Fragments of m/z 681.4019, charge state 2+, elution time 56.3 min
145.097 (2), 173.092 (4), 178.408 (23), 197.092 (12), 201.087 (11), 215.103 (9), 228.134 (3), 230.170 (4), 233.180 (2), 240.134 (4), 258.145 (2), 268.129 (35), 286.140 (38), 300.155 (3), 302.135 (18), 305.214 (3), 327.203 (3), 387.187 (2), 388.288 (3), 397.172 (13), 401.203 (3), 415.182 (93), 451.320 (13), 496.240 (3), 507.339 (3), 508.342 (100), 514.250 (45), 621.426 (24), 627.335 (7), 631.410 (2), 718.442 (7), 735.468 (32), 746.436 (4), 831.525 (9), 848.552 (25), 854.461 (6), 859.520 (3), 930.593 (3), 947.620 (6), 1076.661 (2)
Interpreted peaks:
y1 +K[TMTpro] 451.320
y2 +G 508.342
y3 +I 621.426
y4 +N 735.468
y5 +L 848.552
y6 +V 947.620
y7 +E 1076.661
b2 +[Acetyl]-AT 215.103
b3 +A 286.140
b4 +E 415.182
b5 +V 514.250
b6 +L 627.335
b8 +NI 854.461
y4-NH3 718.442
y5-NH3 831.525
y6-NH3 930.593
b2-H2O 197.092
b3-H2O 268.129
b4-H2O 397.172
b5-H2O 496.240
a3 258.145
a4 387.187
internal TA-CO 145.097
internal TA 173.092
internal AE 201.087
internal LN 228.134
internal AEV 300.155
internal TAE 302.135
internal VLN 327.203
internal TAEV 401.203
tag ion 305.214
Match: [Acetyl]-ATAEVLNIGK[TMTpro] (confident, 99%)
Modified residues: acetylation on the N-terminus and a TMTpro tag on K10 | Formula: C54[13C]7H105N13[15N]2O19 | Calculated mass: 1360.7887 Da | Precursor error: +0.4 ppm | Share of listed intensity explained: 92% | Cleavages seen: 8 of 9 | Source protein: Bifunctional phosphoribosylaminoimidazole carboxylase/phosphoribosylaminoimidazole succinocarboxamide synthetase (PAICS, P22234) | Residues: 2-11 | Organism: Homo sapiens | Measured neutral mass: 1360.789 Da

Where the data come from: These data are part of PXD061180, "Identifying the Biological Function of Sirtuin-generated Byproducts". Taxon: Homo sapiens. The digest was prepared with trypsin. These are HCD spectra acquired on Orbitrap Fusion Lumos.